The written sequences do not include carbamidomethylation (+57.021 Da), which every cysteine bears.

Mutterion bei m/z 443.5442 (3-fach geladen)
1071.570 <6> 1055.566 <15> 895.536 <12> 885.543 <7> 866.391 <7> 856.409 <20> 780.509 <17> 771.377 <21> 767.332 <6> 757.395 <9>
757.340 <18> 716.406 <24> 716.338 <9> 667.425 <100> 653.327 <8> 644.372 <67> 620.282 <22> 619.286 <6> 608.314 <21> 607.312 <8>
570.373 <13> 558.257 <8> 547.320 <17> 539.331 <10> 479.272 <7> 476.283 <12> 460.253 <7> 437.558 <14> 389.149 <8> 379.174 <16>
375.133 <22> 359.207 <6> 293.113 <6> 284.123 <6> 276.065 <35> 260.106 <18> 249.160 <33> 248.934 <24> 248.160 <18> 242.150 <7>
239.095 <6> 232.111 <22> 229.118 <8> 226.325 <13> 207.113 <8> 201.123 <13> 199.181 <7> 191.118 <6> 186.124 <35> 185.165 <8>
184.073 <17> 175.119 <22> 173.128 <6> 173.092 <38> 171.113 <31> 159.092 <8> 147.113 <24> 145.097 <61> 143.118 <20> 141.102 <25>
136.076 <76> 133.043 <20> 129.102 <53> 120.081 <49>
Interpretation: NVCVVHCLDGR, probability 0.90
Monoisotopic mass: 1327.6125 Da
Explained intensity: 13%
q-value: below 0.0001
Protein: Auxilin (Dnajc6, A0A8I6AMT9)
Protein positions: 213-223
Assignments:
1071.570 <6>(?) 1055.566 <15>(?) 895.536 <12>(?) 885.543 <7>(?) 866.391 <7>(?) 856.409 <20>(y7) 780.509 <17>(?) 771.377 <21>(?) 767.332 <6>(?) 757.395 <9>(?)
757.340 <18>(y6) 716.406 <24>(?) 716.338 <9>(?) 667.425 <100>(?) 653.327 <8>(?) 644.372 <67>(?) 620.282 <22>(y5) 619.286 <6>(?) 608.314 <21>(?) 607.312 <8>(?)
570.373 <13>(?) 558.257 <8>(y9^2+) 547.320 <17>(?) 539.331 <10>(?) 479.272 <7>(?) 476.283 <12>(?) 460.253 <7>(y4) 437.558 <14>(?) 389.149 <8>(?) 379.174 <16>(y6^2+)
375.133 <22>(?) 359.207 <6>(?) 293.113 <6>(?) 284.123 <6>(?) 276.065 <35>(?) 260.106 <18>(?) 249.160 <33>(?) 248.934 <24>(?) 248.160 <18>(?) 242.150 <7>(?)
239.095 <6>(?) 232.111 <22>(?) 229.118 <8>(?) 226.325 <13>(?) 207.113 <8>(?) 201.123 <13>(?) 199.181 <7>(?) 191.118 <6>(?) 186.124 <35>(a2) 185.165 <8>(?)
184.073 <17>(?) 175.119 <22>(y1) 173.128 <6>(?) 173.092 <38>(?) 171.113 <31>(?) 159.092 <8>(?) 147.113 <24>(?) 145.097 <61>(?) 143.118 <20>(?) 141.102 <25>(?)
136.076 <76>(?) 133.043 <20>(imm C(cam)) 129.102 <53>(?) 120.081 <49>(?)
Further peaks fit a co-eluting peptide: TAVCDIPPRGLK/3 at m/z 442.91, with 147.113 = y1 | 173.092 = b2 | 570.373 = y5 | 667.425 = y6 | 780.509 = y7 | 895.536 = y8 | 1055.566 = y9

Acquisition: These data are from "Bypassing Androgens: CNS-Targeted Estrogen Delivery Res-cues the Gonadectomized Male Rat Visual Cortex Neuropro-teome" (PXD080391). Organism: Rattus norvegicus. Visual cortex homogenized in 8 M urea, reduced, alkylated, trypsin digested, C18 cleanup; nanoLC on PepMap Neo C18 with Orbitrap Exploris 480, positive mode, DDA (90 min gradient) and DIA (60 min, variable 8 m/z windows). Experimental condition: strain: Brown Norway; material: visual cortex. Digestion of the proteins employed trypsin. The instrument was Orbitrap Exploris 480.